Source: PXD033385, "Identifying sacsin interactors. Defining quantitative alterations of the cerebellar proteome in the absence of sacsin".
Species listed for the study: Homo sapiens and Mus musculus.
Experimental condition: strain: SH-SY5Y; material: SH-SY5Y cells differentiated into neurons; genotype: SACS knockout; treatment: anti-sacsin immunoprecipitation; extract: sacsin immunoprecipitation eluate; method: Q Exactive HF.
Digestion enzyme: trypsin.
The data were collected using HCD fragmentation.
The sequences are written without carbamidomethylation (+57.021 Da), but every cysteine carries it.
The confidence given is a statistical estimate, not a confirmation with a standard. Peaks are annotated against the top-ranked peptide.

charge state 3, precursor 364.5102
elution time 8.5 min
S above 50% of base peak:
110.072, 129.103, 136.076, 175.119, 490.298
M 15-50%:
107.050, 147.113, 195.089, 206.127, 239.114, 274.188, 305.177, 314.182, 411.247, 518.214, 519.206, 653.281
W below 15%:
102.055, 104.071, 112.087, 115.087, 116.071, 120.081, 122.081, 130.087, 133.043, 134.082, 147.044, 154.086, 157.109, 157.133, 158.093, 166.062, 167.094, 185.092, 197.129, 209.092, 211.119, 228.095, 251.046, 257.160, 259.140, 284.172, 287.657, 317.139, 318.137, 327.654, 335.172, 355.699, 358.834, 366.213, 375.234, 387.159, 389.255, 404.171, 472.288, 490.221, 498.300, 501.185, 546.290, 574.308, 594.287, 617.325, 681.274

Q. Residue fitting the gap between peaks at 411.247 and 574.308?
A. The gap comes to 163.061. The residue that fits is tyrosine (Y), residue mass 163.063.

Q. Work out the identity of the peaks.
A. 175.12 is y1 +R, 274.19 is y2 +V, 411.25 is y3 +H, 206.13 is y3 2+, 574.31 is y4 +Y, 287.66 is y4 2+, 317.14 is b2 +RC, 404.17 is b3 +S, 518.21 is b4 +N, 681.27 is b5 +Y, 157.11 is y1-H2O, 158.09 is y1-NH3, 257.16 is y2-NH3, 501.19 is b4-NH3, 490.22 is a4, 653.28 is a5, 358.83 is prec-NH3 3+, 110.07 is immonium H, 112.09 is immonium R-NH3, 133.04 is immonium C(cam), 136.08 is immonium Y

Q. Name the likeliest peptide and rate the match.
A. RCSNYHVR, probability 99%

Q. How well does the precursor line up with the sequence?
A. Expected m/z 364.5103; deviation -0.3 ppm.

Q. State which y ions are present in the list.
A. y1, y2, y3 and y4.

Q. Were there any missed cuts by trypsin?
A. Missed cleavage count: 1; located after R1.